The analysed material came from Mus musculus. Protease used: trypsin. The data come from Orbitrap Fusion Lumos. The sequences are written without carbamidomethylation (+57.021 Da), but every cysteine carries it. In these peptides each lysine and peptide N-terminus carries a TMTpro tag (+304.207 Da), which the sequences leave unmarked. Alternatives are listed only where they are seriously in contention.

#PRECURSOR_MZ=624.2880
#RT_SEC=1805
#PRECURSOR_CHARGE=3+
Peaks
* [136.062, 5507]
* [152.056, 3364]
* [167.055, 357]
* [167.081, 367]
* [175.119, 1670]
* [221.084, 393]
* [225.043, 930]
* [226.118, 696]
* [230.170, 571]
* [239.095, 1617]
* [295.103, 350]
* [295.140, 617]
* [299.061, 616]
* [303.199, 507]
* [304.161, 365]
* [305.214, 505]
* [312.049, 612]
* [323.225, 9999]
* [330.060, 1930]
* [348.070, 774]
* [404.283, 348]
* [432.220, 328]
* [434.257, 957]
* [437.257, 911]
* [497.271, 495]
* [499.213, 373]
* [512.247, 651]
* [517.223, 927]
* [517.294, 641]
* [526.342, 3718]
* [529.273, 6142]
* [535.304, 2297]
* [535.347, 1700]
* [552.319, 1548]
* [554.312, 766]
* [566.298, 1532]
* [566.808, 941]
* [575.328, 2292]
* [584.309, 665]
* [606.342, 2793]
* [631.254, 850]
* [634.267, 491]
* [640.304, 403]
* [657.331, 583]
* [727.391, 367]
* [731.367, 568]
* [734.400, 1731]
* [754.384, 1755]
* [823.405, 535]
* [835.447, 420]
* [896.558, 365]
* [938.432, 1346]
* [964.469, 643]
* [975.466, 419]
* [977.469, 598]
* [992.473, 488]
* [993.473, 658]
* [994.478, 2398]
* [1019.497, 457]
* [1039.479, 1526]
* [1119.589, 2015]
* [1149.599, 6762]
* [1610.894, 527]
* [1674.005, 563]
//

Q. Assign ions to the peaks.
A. 175.119 y1 | 304.161 y2 | 305.214 intact tag | 432.220 y3 | 434.257 b1 | 512.247 y4-NH3 | 517.294 b2-H2O | 529.273 y4 | 535.304 b2 | 606.342 b3 | 640.304 y5-NH3 | 657.331 y5 | 734.400 b4 | 754.384 y6 | 823.405 y7-H3PO4 | 835.447 b5 | 938.432 y8-H3PO4 | 1019.497 b7-H3PO4 | 1039.479 y9-H3PO4

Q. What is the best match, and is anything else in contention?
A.
* ETAQTDS(ph)PQPQER, 99%

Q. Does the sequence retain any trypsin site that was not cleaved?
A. Count: 0.